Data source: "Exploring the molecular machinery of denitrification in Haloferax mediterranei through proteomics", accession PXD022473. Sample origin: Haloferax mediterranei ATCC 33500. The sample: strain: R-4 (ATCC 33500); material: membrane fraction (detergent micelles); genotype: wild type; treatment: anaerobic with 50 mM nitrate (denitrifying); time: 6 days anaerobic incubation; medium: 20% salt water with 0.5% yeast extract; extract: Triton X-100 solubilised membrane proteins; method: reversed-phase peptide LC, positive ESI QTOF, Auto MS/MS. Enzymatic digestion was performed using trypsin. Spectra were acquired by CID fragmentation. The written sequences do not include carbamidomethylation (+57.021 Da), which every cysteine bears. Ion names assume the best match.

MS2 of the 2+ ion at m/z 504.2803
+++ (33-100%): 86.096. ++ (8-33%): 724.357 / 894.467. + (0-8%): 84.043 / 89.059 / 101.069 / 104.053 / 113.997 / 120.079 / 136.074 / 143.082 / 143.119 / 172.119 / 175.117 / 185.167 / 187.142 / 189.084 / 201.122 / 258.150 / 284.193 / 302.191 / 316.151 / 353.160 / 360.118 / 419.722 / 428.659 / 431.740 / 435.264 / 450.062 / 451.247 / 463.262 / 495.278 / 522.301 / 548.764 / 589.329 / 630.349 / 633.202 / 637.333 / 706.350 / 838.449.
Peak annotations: 86.10 immonium L/I, 120.08 immonium F, 143.12 a2, 175.12 y1, 201.12 int IS, 284.19 b3, 435.26 y3, 495.28 prec-H2O++, 522.30 y4, 637.33 y5, 706.35 y6-H2O, 724.36 y6, 894.47 y8
Candidate: LGISDSFLR - high
Mods: none | Elemental formula: C45H74N12O14 | Bonds covered: 6 of 8 | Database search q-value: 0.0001 | Source protein: Cystathionine gamma-synthase (metB2, I3R8P3) | Residues: 371-379 | Taxon: Haloferax mediterranei | Observed mass: 1006.546 Da | Order taken from the database: G2-I3, F7-L8